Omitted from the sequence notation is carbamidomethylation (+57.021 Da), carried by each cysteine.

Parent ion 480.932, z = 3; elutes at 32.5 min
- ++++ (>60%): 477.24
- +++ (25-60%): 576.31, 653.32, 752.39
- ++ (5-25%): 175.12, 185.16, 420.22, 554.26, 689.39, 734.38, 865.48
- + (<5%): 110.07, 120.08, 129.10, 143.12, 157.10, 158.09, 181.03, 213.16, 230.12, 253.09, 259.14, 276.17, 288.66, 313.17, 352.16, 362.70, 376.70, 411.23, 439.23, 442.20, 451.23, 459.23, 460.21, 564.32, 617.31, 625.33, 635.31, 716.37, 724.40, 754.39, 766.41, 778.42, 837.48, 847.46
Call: no reliable match

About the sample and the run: The proteins underwent trypsin digestion. Spectra from Q Exactive HF.